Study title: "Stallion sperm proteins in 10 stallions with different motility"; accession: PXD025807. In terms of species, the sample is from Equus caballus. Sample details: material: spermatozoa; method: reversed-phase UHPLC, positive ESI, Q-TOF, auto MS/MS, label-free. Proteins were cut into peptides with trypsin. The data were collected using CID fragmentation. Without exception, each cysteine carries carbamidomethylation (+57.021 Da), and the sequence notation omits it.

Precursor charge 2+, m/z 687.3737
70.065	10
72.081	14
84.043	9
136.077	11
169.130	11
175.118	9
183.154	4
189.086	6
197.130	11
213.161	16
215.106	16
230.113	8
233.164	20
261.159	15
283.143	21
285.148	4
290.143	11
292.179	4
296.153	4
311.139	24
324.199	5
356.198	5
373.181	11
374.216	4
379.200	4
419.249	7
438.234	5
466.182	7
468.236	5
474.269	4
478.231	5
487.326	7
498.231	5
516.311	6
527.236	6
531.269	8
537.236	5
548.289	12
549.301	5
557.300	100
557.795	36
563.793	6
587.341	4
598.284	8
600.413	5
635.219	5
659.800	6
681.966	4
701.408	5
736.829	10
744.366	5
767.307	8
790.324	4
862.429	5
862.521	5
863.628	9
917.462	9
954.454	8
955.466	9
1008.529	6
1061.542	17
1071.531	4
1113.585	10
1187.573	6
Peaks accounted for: 175.12 [y1 +R], 290.14 [y2 +D], 516.31 [y4 +IL], 587.34 [y5 +A], 917.46 [y8 +SDQ], 1113.59 [y10 +PV], 557.30 [y10^2+], 261.16 [b2 +LF], 548.29 [y10-H2O^2+], 233.16 [a2], 598.28 [int PVSDQA], 70.07 [immonium P], 72.08 [immonium V], 84.04 [immonium Q-NH3]
Best candidate: LFPVSDQAILDR (near certain, 99%)
Explained intensity: 37%; Taxon: Equus caballus; Order not fixed by the main ion series: L1-F2, P3-V4, S5-Q7